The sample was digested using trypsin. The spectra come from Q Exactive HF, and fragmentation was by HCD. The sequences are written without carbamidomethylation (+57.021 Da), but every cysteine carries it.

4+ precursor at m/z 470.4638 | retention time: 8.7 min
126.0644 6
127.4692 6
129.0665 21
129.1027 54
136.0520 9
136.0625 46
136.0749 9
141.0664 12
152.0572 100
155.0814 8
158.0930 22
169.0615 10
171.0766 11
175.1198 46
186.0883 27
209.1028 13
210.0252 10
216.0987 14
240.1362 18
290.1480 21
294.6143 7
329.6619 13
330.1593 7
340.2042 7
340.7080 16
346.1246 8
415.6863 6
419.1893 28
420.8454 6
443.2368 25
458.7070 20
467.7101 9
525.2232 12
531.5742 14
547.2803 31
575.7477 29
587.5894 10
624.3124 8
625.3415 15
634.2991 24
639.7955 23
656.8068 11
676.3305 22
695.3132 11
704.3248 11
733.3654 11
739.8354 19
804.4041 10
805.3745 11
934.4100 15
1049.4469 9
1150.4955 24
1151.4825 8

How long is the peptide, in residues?
16 residues.

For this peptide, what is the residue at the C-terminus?
Arginine, R.

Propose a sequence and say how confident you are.
TNANAEKTDEEEKEDR
Conf.: secure
Competing matches: -

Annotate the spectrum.
175.1198 y1
290.1480 y2
419.1893 y3
547.2803 y4
676.3305 y5
805.3745 y6
934.4100 y7
467.7101 y7 2+
1049.4469 y8
525.2232 y8 2+
1150.4955 y9
575.7477 y9 2+
639.7955 y10 2+
704.3248 y11 2+
739.8354 y12 2+
531.5742 y13 3+
216.0987 b2
158.0930 y1-NH3
329.6619 y5-H2O 2+
330.1593 y5-NH3 2+
458.7070 y7-H2O 2+
695.3132 y11-H2O 2+
186.0883 int(NA)
346.1246 int(TDE)

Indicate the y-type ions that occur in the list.
y1, y2, y3, y4, y5, y6, y7, y8, y9, y10, y11, y12 and y13.

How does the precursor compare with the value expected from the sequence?
Expected m/z 470.4632; deviation +1.2 ppm.

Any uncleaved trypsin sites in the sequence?
The enzyme failed to cut after K7 and K13, giving a count of 2.

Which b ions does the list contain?
b2.